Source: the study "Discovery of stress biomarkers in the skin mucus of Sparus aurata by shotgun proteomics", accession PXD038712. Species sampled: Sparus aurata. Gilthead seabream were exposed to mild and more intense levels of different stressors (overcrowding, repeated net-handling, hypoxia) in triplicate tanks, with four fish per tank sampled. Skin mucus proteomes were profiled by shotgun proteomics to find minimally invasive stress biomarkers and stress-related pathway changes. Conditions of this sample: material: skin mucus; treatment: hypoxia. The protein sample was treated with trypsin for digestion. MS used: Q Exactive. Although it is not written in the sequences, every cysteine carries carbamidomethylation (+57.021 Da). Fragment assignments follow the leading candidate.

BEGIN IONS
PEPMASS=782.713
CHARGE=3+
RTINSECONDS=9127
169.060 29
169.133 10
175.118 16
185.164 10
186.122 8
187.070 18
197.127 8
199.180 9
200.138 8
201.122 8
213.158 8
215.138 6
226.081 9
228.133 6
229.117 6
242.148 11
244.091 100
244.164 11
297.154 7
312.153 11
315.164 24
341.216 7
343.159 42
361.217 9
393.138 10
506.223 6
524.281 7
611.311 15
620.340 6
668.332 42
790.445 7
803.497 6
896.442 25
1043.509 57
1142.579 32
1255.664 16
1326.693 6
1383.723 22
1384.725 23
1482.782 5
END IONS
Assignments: 175.118: y1+ | 361.217: y3+ | 524.281: y4+ | 611.311: y5+ | 668.332: y6+ | 896.442: y8+ | 1043.509: y9+ | 1142.579: y10+ | 1255.664: y11+ | 1326.693: y12+ | 1383.723: y13+ | 1482.782: y14+ | 187.070: b2+ | 244.091: b3+ | 343.159: b4+ | 506.223: b5+ | 297.154: y5-H2O++ | 169.060: b2-H2O+ | 226.081: b3-H2O+ | 315.164: a4+ | 185.164: int. LV-CO | 201.122: int. EV-CO | 213.158: int. LV | 228.133: int. VGA | 229.117: int. EV | 242.148: int. GAL | 341.216: int. VGAL | 393.138: int. YGGD | 1384.725: y13+ iso1
Top candidate: [Acetyl]-SGGVYGGDEVGALVFDIGSYSVR
Confidence in the match: confident, 99%
Could also be: none found
PTMs: acetylation on the N-terminus
Formula: C104H156N26O36
Theoretical neutral mass: 2345.1176 Da
Bond coverage: 16 of 22
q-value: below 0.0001
From protein: Actin-like protein 6A (ACTL6A, A0A671Z003)
Protein's organism: Sparus aurata